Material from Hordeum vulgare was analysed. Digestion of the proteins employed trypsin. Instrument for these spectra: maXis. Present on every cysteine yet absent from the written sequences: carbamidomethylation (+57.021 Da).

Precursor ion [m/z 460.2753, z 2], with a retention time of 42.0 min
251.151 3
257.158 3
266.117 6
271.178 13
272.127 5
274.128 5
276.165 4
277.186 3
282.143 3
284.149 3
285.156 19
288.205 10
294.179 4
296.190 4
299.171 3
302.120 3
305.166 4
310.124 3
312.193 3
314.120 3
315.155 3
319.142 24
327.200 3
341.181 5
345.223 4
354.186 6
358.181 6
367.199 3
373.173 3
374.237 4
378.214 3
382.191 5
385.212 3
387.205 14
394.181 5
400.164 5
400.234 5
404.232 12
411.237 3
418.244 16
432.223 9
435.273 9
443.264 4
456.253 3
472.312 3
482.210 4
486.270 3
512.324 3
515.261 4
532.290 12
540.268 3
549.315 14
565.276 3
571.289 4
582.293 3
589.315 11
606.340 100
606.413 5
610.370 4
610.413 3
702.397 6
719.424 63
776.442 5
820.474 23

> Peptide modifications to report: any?
The answer is no.

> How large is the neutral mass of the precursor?
Computed: 918.536 Da. Method: (m/z − 1.00728) × 2.

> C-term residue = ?
That is arginine (R).

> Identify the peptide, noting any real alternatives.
{"VTIGNFIR": "99%"}

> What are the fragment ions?
y5 606.340
y6 719.424
GNF internal 319.142
y7 820.474
IGN internal 285.156
y3-NH3 418.244
y4 549.315
y2-NH3 271.178
y4-NH3 532.290
y5-NH3 589.315
y2 288.205
IGNF internal 432.223
y3 435.273
y6-NH3 702.397

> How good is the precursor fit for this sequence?
The m/z calculates to 460.2716, so the error is +8.0 ppm.

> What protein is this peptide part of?
Elongation factor Ts, mitochondrial (LOC123407631, F2EDF6), residues 349 to 356; number of other genes with the same peptide: 1.

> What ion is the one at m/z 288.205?
Identity of m/z 288.205: y2 - the last 2 residues (IR), charge 1+.